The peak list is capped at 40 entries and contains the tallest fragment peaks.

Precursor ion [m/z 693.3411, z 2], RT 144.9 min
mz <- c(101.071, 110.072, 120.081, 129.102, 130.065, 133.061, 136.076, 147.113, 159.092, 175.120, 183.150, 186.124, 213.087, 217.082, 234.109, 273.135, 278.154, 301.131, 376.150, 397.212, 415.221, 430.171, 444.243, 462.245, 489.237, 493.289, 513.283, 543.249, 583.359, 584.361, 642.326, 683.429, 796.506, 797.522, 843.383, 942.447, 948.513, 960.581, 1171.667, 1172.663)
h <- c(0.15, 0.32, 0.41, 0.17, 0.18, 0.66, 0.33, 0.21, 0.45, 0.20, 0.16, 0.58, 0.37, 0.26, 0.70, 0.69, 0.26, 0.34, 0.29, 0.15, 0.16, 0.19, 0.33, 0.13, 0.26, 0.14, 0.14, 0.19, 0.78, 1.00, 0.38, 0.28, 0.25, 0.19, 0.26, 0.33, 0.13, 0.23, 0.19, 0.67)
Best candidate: NWEYLHVPITN (confidence 0.90)
Modifications: none
Mass error: -7.1 ppm
Cleavages seen: 6 of 10
Ions assigned: {"234.11": "y(2)+", "273.14": "a(2)+", "133.06": "y(1)+", "159.09": "immonium W", "301.13": "b(2)+", "444.24": "y(4)+", "942.45": "b(7)+", "136.08": "immonium Y", "110.07": "immonium H", "217.08": "y(2)-NH3+", "843.38": "b(6)+", "430.17": "b(3)+", "513.28": "int. YLHV"}

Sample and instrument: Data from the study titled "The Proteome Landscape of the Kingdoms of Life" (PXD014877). For digestion, trypsin was used. The fragmentation method was HCD, and the measurements were made on Q Exactive.